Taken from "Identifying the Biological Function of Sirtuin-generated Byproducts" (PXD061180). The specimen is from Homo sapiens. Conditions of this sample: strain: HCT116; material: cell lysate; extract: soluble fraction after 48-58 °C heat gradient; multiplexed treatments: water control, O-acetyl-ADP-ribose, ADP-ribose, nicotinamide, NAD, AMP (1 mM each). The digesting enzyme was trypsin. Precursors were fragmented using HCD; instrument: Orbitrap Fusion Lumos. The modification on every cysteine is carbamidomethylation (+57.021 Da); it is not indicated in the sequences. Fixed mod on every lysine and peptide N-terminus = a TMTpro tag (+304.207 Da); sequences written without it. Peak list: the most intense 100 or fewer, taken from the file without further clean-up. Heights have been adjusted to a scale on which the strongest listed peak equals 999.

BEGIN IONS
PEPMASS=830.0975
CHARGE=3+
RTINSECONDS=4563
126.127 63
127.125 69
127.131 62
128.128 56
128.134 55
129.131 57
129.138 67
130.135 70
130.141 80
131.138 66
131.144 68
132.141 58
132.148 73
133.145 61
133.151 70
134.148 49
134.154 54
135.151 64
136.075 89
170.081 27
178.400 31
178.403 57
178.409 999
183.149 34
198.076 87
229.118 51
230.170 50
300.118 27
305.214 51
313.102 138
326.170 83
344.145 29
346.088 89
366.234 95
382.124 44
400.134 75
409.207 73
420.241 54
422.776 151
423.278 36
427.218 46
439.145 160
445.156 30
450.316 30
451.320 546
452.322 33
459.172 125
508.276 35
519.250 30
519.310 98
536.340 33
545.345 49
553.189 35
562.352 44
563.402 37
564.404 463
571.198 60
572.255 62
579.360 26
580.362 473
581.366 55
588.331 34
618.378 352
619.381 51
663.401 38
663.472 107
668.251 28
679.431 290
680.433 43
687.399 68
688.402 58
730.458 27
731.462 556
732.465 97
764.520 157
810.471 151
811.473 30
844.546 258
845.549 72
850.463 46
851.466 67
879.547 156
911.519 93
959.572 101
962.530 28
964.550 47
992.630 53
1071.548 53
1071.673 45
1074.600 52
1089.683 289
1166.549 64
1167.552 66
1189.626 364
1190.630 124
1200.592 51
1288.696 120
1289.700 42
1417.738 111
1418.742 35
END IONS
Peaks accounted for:
451.32: y1
580.36: y2
679.43: y3
810.47: y4
911.52: y5
1071.55: y6
1200.59: y7
420.24: b1
519.31: b2
618.38: b3
731.46: b4
844.55: b5
959.57: b6
1074.60: b7
1189.63: b8
1288.70: b9
1417.74: b10
562.35: y2-H2O
229.12: internal ID
344.15: internal IDD
346.09: internal DDD
445.16: internal DDDV
459.17: internal IDDD
305.21: cleaved tag
126.13: reporter ion
127.13: reporter ion
127.13: reporter ion
128.13: reporter ion
128.13: reporter ion
129.13: reporter ion
129.14: reporter ion
130.14: reporter ion
130.14: reporter ion
131.14: reporter ion
131.14: reporter ion
132.14: reporter ion
132.15: reporter ion
133.15: reporter ion
133.15: reporter ion
134.15: reporter ion
134.15: reporter ion
135.15: reporter ion
452.32: y1 isotope
581.37: y2 isotope
619.38: b3 isotope
680.43: y3 isotope
732.47: b4 isotope
811.47: y4 isotope
845.55: b5 isotope
1190.63: b8 isotope
1289.70: b9 isotope
1418.74: b10 isotope
Possible sequences:
* DVVLIDDDVECTMVEK	99%
Mods: only the fixed ones; Precursor mass error: -1.1 ppm; Intensity explained: 56%; Bonds covered: 15 of 15; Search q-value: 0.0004; From protein: Protein kinase C delta type (PRKCD, Q05655); Protein positions: 383-398; Taxon: Homo sapiens; Neutral mass: 2487.271 Da